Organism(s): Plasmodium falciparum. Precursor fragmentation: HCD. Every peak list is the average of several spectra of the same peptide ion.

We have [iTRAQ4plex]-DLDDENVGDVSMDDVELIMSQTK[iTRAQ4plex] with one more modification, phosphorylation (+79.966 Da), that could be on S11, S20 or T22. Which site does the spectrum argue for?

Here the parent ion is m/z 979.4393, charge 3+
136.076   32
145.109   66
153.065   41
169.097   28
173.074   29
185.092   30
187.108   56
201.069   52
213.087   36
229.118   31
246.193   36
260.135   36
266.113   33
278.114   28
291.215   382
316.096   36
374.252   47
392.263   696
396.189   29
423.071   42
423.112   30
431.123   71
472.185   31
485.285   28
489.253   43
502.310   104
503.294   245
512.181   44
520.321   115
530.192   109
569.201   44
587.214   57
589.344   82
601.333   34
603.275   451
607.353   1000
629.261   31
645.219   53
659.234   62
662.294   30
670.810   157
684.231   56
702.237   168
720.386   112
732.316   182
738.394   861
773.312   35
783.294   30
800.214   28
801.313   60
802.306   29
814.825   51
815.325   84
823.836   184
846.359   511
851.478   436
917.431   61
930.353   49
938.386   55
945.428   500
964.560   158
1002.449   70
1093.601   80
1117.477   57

Modification at S11 explains y4 at 607.353, y5 at 738.394 and y6 at 851.478; modification at S20 does not. Judged by y2 at 392.263, y4 at 607.353 and y5 at 738.394, the fit is to S11 and not to T22. Position of the modification: S11. Written out: [iTRAQ4plex]-DLDDENVGDVS[Phospho]MDDVELIMSQTK[iTRAQ4plex].

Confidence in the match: secure
Fragment matches: 145.109 (intact tag); 229.118 (internal-LD); 260.135 (b1); 291.215 (y1); 374.252 (y2-18); 392.263 (y2); 502.310 (y3-18); 503.294 (y3-17); 520.321 (y3); 589.344 (y4-18); 603.275 (b4); 607.353 (y4); 720.386 (y5-18); 732.316 (b5); 738.394 (y5); 846.359 (b6); 851.478 (y6); 917.431 (a7); 945.428 (b7); 964.560 (y7); 1002.449 (b8); 1093.601 (y8); 1117.477 (b9)